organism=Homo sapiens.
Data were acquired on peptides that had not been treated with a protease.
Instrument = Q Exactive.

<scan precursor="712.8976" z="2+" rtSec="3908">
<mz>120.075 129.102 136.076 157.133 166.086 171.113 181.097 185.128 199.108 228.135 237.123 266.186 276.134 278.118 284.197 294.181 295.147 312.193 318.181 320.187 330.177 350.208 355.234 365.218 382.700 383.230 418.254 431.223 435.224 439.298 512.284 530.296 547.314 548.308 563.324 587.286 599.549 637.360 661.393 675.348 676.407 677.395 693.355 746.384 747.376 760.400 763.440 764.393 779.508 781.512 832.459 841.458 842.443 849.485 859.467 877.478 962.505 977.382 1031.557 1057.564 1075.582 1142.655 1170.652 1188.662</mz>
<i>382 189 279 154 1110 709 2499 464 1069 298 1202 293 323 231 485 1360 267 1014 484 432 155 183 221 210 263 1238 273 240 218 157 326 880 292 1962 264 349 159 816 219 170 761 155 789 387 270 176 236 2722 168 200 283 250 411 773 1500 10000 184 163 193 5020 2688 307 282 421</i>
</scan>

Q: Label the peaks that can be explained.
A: {"y1+": 166.086, "y2+": 237.123, "y3+": 350.208, "y5+": 548.308, "y6+": 661.393, "b3+": 330.177, "b4+": 431.223, "b5+": 530.296, "b6+": 693.355, "b7+": 764.393, "b7++": 382.700, "b8+": 877.478, "b10+": 1075.582, "b11+": 1188.662, "b5-H2O+": 512.284, "b6-H2O+": 675.348, "b7-H2O+": 746.384, "b8-H2O+": 859.467, "b10-H2O+": 1057.564, "b11-H2O+": 1170.652, "a8+": 849.485, "AL-CO internal": 157.133, "PT-CO internal": 171.113, "PT-H2O internal": 181.097, "AL internal": 185.128, "PT internal": 199.108, "LPT-H2O internal": 294.181, "LPT internal": 312.193, "ALPT internal": 383.230, "TVYA internal": 435.224, "imm(Y)": 136.076}

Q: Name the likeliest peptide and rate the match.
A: NSKTVYALPTIAF, confident, 99%

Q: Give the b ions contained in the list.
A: b3, b4, b5, b6, b7, b8, b10 and b11.

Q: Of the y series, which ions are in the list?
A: y1, y2, y3, y5 and y6.